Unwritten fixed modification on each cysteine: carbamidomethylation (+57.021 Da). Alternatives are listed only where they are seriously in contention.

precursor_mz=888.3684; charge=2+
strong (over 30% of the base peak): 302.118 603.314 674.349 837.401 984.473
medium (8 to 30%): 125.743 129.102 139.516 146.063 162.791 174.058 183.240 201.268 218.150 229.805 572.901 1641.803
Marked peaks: y2 +AK = 218.150 | y6 = 603.314 | y7 +A = 674.349 | y8 +Y = 837.401 | y9 +F = 984.473 | b1 +(ac)-M = 174.058 | b2 +Q = 302.118 | y1-H2O = 129.102 | a1 = 146.063
Proposed sequence: (ac)-MQMDDEFYAGVNDAK [99%]
Calculated mass: 1774.7178 Da; Precursor error: +2.5 ppm; Protein's organism: Trichoplusia ni; Observed mass: 1774.722 Da; Residues whose order the peaks leave open: M3-E6, G10-D13, A14-K15

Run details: Species listed for the study: Spodoptera frugiperda and Trichoplusia ni. Sample details: strain: High Five; material: cells; extract: tryptic peptides, high pH reversed-phase prefractionated; method: MaxQuant Andromeda peak list, HCD FTMS. Digestion was done with trypsin. Fragment m/z values are singly charged equivalents where a charge could be assigned, and as recorded otherwise.